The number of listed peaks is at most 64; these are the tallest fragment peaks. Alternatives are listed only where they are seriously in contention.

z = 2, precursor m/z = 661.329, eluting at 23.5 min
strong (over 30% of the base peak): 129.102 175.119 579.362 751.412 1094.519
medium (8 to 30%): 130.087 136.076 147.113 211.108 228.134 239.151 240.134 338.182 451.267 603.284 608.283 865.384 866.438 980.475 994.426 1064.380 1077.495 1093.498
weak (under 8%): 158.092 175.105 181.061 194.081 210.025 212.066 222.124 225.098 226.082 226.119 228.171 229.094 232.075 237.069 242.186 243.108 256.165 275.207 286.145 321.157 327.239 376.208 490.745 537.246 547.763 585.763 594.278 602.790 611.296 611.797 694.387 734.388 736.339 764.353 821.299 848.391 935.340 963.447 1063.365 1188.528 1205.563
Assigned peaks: [(175.119, "y1+ +R"), (338.182, "y2+ +Y"), (451.267, "y3+ +I"), (579.362, "y4+ +K"), (694.387, "y5+ +D"), (751.412, "y6+ +G"), (376.208, "y6++"), (866.438, "y7+ +D"), (980.475, "y8+ +N"), (490.745, "y8++"), (1094.519, "y9+ +N"), (547.763, "y9++"), (611.797, "y10++ +Q"), (228.134, "b2+ +VQ"), (158.092, "y1-NH3+"), (321.157, "y2-NH3+"), (734.388, "y6-NH3+"), (963.447, "y8-NH3+"), (1077.495, "y9-NH3+"), (1205.563, "y10-NH3+"), (602.790, "y10-H2O++"), (603.284, "y10-NH3++"), (211.108, "b2-NH3+"), (229.094, "internal-NN"), (242.186, "internal-KI"), (243.108, "internal-QN"), (136.076, "immonium Y")]
Candidate: VQNNDGDKIYR
How sure: very high
Chemical formula: C55H88N18O20
Monoisotopic mass: 1320.6422 Da
Cleavages seen: 10 of 10
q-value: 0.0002
From protein: Helicase XPB/Ssl2 N-terminal domain-containing protein (TDE_0193, Q73R98)
Protein positions: 98-108
Species: Treponema denticola
Precursor neutral mass: 1320.643 Da

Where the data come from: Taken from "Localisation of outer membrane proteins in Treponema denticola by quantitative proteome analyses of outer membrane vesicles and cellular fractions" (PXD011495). The sample material stems from Treponema denticola ATCC 35405. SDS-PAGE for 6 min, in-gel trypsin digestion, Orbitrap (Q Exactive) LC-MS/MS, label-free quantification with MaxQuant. Conditions of this sample: strain: ATCC 35405. Protease for the digest: trypsin. Analysis was carried out on Q Exactive.